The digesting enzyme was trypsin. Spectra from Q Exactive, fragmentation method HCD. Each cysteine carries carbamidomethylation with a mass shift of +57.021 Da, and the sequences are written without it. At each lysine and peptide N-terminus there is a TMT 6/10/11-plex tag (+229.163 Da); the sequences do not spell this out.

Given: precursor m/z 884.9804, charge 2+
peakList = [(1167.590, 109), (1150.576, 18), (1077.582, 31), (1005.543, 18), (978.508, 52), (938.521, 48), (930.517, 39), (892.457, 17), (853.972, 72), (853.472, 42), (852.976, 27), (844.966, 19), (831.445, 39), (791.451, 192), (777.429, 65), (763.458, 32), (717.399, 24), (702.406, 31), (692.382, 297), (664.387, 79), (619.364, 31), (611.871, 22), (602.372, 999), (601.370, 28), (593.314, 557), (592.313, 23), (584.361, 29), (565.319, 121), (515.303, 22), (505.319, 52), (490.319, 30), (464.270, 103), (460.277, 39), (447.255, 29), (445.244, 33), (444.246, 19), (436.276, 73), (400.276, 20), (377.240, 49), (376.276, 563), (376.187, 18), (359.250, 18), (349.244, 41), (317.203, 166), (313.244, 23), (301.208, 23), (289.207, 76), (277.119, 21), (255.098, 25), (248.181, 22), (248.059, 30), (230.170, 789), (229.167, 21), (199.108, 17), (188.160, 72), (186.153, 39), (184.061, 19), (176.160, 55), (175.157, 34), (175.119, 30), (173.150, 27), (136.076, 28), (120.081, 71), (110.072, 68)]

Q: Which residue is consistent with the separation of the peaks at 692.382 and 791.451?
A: The gap equals 99.069 and corresponds to valine (V), which has a residue mass of 99.068.

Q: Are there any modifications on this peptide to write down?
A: None to report.

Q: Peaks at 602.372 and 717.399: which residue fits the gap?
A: The residue matching the gap of 115.027 is aspartate (D), residue mass 115.027.

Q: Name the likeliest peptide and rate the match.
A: SFEVVFNDPEK
Confidence in the match: 99%

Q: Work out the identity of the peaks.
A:
120.08	immonium F
230.17	whole tag
277.12	int. FE
289.21	a1
317.20	b1
359.25	y1-NH3
376.19	int. FEV
376.28	y1
436.28	a2
464.27	b2
505.32	y2
565.32	a3
584.36	y3-H2O
593.31	b3
602.37	y3
664.39	a4
692.38	b4
717.40	y4
763.46	a5
791.45	b5
831.45	y5
938.52	b6
978.51	y6
1077.58	y7
1167.59	b8